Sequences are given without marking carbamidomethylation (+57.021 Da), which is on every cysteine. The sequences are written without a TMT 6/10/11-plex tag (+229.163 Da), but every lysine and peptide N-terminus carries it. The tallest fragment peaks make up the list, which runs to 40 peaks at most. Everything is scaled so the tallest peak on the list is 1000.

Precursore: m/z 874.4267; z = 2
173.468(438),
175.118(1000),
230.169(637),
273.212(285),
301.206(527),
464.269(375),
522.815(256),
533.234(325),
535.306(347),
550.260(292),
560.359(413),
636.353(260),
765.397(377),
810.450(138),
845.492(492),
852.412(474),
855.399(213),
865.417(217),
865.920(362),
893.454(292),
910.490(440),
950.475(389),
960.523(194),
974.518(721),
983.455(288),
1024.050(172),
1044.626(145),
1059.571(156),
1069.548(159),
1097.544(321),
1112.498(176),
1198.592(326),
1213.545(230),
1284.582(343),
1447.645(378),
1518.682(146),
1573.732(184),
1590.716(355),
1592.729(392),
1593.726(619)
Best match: AYATEQGFTPYDR
Confidence in the match: firm
Other possibilities: none in contention
Mods: only the fixed ones
Share of listed intensity explained: 60%
Cleavages seen: 10 of 12
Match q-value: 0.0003
Protein match: K Homology domain-containing protein (CTHT_0000680, G0RYV2)
Location: 104-116
Precursor neutral mass: 1746.839 Da
Residues the ladder does not order: P10-D12
Annotation:
175.12 y1
550.26 y4
855.40 y7
983.46 y8
1112.50 y9
1213.55 y10
1284.58 y11
1447.65 y12
301.21 b1
464.27 b2
535.31 b3
636.35 b4
765.40 b5
893.45 b6
950.48 b7
1097.54 b8
1198.59 b9
1573.73 b12
533.23 y4-NH3
273.21 a1
1069.55 a8
865.42 precursor-H2O 2+
865.92 precursor-NH3 2+
230.17 cleaved tag

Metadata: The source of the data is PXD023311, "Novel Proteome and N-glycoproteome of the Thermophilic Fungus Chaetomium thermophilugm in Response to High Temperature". Sample source (organism): Thermochaetoides thermophila. Experimental condition: strain: CGMCC 3.17990; material: mycelium; medium: CCM medium; time: 3 days growth; temperature: 30, 50 and 55 °C mixed in one TMT set; fraction: 12. The digest was prepared with trypsin. Instrument: Q Exactive Plus, HCD.